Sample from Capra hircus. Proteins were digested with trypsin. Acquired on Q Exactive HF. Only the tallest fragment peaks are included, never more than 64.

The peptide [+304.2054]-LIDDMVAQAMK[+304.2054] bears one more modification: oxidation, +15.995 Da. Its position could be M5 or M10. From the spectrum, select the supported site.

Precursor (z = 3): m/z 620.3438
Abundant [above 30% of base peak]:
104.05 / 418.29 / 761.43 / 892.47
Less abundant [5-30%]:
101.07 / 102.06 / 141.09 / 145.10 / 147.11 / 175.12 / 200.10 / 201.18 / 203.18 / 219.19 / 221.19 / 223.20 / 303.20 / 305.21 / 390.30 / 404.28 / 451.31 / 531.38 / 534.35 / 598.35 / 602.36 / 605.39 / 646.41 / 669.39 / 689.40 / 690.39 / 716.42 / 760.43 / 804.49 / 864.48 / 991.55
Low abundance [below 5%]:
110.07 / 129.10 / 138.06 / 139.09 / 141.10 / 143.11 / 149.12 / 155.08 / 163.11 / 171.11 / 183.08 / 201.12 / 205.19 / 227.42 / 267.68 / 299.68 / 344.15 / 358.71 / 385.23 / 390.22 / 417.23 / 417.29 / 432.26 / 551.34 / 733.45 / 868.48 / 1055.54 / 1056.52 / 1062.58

The modified residue is M10: [+304.2054]-LIDDMVAQAM[+15.9949]K[+304.2054]. Modification at M10 explains y3 at 669.39, b5 at 892.47 and b6 at 991.55; modification at M5 does not.

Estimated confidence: 99%
What each peak is: 761.43 (b4) | 892.47 (b5) | 418.29 (b1) | 104.05 (immonium M) | 451.31 (y1) | 605.39 (y3-CH4SO) | 534.35 (y2-CH4SO) | 531.38 (b2) | 646.41 (b3) | 305.21 (whole tag) | 101.07 (immonium Q) | 991.55 (b6) | 200.10 (int AQ) | 669.39 (y3) | 864.48 (a5) | 598.35 (y2) | 804.49 (y5-CH4SO) | 390.30 (a1) | 733.45 (y4-CH4SO) | 1062.58 (b7) | 267.68 (y2-CH4SO 2+) | 299.68 (y2 2+) | 868.48 (y5) | 171.11 (int VA)